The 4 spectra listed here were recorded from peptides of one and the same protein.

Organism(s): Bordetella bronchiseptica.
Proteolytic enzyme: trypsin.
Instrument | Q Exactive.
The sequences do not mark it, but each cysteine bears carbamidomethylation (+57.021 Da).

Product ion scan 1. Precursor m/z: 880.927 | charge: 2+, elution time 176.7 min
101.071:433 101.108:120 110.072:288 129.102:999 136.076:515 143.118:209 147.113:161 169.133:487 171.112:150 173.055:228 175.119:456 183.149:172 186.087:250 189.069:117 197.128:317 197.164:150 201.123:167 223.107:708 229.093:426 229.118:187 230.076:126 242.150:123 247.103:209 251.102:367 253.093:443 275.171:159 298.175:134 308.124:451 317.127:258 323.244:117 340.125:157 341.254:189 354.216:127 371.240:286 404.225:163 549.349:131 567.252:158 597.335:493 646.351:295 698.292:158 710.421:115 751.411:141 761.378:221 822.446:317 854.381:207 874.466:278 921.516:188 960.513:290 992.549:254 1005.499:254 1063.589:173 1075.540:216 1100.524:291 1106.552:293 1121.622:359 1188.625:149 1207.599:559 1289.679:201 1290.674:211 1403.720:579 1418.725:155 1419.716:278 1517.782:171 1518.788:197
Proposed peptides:
  GDGQPVTTMIDLEAGTR, 0.99
Identified fragments: 1403.720 y13; 1207.599 y11; 175.119 y1; 101.071 immonium Q; 646.351 y6; 1106.552 y10; 874.466 y8; 1005.499 y9; 173.055 b2; 761.378 y7; 404.225 y4; 340.125 b4-H2O; 298.175 int. PVT; 230.076 b3

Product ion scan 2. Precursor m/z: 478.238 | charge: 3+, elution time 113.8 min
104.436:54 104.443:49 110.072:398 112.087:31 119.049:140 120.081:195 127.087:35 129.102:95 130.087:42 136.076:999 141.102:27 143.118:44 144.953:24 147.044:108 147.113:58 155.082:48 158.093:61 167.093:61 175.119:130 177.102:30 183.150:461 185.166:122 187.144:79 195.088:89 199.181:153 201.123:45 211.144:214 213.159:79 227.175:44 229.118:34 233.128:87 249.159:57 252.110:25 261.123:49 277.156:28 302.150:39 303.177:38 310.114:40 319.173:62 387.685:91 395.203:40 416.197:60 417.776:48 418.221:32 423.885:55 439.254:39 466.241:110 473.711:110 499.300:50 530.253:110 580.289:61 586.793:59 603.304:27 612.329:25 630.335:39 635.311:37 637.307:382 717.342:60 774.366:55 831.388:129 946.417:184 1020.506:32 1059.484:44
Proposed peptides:
  YPLIDGHGNFGSR, 0.99
Identified fragments: 136.076 immonium Y; 183.150 int. PL-CO; 110.072 immonium H; 637.307 y6; 211.144 int. PL; 120.081 immonium F; 946.417 y9; 199.181 int. LI-CO; 175.119 y1; 831.388 y8; 466.241 y4; 473.711 y9 2+; 530.253 y10 2+; 387.685 y7 2+; 195.088 int. GH; 233.128 a2; 319.173 y3; 167.093 int. GH-CO; 158.093 y1-NH3; 580.289 y5; 416.197 y8 2+; 586.793 y11 2+; 423.885 y12 3+; 774.366 y7; 261.123 b2; 201.123 int. ID-CO; 227.175 int. LI; 310.114 int. DGH; 439.254 int. PLID; 302.150 y3-NH3; 229.118 int. ID; 112.087 immonium R-NH3; 252.110 int. GHG
Probable second peptide in the scan: VLTPGFVNHYAGR (3+, m/z 477.59): 213.159 b2; 303.177 y3; 603.304 y5; 717.342 y6; 1020.506 y9

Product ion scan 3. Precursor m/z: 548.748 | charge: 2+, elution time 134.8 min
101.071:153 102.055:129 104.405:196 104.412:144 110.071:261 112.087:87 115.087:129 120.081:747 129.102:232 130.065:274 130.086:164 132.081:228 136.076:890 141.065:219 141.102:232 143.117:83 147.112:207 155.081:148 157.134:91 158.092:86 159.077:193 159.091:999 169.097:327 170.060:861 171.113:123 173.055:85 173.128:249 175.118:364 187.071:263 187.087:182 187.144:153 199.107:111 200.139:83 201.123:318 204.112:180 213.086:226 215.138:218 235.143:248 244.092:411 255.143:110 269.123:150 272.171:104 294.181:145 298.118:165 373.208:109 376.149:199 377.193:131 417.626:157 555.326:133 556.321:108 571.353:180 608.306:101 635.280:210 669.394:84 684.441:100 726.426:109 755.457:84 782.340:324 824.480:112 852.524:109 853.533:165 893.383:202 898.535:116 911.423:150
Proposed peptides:
  WQFEEMAR, 0.99
Identified fragments: 159.091 immonium W; 120.081 immonium F; 175.118 y1; 782.340 y6; 635.280 y5; 893.383 y7-NH3; 298.118 b2-NH3; 101.071 immonium Q; 377.193 y3; 102.055 immonium E; 112.087 immonium R-NH3; 158.092 y1-NH3

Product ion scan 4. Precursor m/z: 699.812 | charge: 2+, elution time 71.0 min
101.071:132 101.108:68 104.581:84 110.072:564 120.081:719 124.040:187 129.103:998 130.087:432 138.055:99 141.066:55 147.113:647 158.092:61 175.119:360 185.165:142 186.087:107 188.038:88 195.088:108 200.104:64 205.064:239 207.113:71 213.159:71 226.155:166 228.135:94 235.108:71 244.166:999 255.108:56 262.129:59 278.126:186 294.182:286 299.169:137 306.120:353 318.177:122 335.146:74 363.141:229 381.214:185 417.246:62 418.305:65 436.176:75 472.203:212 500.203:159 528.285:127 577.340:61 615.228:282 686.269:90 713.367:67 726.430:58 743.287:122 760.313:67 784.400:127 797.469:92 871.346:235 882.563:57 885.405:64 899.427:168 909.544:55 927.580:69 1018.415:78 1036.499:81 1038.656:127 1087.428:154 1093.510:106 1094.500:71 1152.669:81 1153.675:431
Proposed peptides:
  [-17.0265]-QGHGHDAGQFSFK, 0.99
Identified fragments: 129.103 y1-H2O; 120.081 immonium F; 147.113 y1; 110.072 immonium H; 130.087 y1-NH3; 306.120 b3; 294.182 y2; 615.228 b6; 871.346 b9; 363.141 b4; 472.203 a5; 278.126 a3; 381.214 y3; 899.427 y8; 500.203 b5; 1087.428 b11-H2O; 101.071 immonium Q; 528.285 y4; 784.400 y7; 743.287 b8; 195.088 int. GH; 186.087 int. GQ; 1093.510 y10; 686.269 b7; 1018.415 b10; 436.176 b9 2+; 335.146 a4; 207.113 int. FS-CO; 235.108 int. FS; 101.108 immonium K; 713.367 y6; 158.092 int. GQ-CO; 141.066 a2

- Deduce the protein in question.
  DNA topoisomerase 4 subunit A (parC, A0ABR4RCH6).

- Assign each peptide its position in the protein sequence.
  YPLIDGHGNFGSR (110-122), WQFEEMAR (257-264), QGHGHDAGQFSFK (546-558), GDGQPVTTMIDLEAGTR (597-613).

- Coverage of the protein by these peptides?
  51 of 771 residues; coverage 7%.